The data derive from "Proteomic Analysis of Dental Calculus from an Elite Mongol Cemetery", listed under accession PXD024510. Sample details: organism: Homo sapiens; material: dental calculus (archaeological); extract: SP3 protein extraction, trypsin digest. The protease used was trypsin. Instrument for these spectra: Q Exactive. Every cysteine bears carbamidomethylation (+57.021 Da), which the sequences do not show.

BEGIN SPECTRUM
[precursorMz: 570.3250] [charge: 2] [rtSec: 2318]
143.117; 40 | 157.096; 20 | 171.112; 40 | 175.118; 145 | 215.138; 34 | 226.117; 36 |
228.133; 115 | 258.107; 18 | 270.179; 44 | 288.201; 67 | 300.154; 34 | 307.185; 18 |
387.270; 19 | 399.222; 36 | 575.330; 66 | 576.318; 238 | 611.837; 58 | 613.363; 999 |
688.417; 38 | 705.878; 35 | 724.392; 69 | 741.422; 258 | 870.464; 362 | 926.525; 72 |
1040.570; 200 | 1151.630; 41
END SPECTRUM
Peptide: VGLEQPEVLR (near certain, 99%)
Mass error: +0.7 ppm; Explained intensity: 78%; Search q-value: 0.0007; Order not shown by the fragments: P6-E7
Annotated peaks: y1 175.118; y2 288.201; y3 387.270; y5 613.363; y5^2 307.185; y6 741.422; y7 870.464; y9 1040.570; b2 157.096; b3 270.179; b4 399.222; y6-17 724.392; int GL-28 143.117; int GL 171.112; int QP 226.117; int EQ 258.107; int GLE 300.154